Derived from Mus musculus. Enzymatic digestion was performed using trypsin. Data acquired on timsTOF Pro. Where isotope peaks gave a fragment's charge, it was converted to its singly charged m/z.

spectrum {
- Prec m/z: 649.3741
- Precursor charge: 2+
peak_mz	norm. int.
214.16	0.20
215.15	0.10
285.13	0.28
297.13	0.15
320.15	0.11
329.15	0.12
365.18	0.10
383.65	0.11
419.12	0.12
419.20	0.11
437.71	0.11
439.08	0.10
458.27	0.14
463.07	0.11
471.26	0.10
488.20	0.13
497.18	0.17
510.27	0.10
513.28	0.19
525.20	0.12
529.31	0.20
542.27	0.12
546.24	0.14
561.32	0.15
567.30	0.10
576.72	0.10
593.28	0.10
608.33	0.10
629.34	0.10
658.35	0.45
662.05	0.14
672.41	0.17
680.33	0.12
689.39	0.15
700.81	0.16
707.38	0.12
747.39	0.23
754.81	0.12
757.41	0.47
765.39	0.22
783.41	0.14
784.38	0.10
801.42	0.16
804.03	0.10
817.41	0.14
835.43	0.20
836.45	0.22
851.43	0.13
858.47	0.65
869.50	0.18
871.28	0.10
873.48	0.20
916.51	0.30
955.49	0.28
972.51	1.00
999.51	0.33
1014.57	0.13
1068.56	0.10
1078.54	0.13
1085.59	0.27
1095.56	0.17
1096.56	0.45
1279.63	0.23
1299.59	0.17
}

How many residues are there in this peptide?
12 residues.

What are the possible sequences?
LVINTVEPSAVR
Assignment confidence: 99%

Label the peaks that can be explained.
529.31 [y5+], 658.35 [y6+], 757.41 [y7+], 858.47 [y8+], 955.49 [y9-NH3+], 972.51 [y9+], 1068.56 [y10-NH3+], 1085.59 [y10+]

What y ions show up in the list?
y5, y6, y7, y8, y9 and y10.

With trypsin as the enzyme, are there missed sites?
No site was missed.

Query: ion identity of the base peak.
m/z 972.51 corresponds to y9+, i.e. the last 9 residues (NTVEPSAVR), charge 1+.

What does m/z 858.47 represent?
m/z 858.47 is identified as y8+, representing the last 8 residues (TVEPSAVR), charge 1+.